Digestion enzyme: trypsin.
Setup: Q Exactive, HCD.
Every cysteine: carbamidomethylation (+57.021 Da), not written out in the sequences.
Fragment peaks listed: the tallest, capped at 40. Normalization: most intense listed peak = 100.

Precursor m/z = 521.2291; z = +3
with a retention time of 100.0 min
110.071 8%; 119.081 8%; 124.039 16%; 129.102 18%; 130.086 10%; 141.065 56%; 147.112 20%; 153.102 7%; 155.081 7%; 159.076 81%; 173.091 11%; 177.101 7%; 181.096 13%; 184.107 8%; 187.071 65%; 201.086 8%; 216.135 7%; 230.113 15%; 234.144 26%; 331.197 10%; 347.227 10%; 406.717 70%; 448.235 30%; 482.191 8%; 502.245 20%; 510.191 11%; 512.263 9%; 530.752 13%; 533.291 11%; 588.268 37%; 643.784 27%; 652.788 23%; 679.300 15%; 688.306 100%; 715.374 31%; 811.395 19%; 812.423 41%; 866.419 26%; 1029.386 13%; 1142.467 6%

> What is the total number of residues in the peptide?
The peptide has 15 residues.

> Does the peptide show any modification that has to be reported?
No reportable modification.

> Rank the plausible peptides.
{"GEAEDGHGFEGELSK": "99%"}

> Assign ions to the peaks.
- y_13++, 688.306
- a_2, 159.076
- b_2, 187.071
- y_11++, 588.268
- y_12-H2O++, 643.784
- y_2, 234.144
- y_8, 866.419
- y_12++, 652.788
- y_9++, 502.245
- y_1, 147.112
- y_1-H2O, 129.102
- y_13-H2O++, 679.300
- a_3, 230.113
- b_10, 1029.386
- y_10++, 530.752
- y_5, 533.291
- int. EA-CO, 173.091
- y_3, 347.227
- y_1-NH3, 130.086
- Imm-H, 110.071
- int. EA, 201.086
- y_2-H2O, 216.135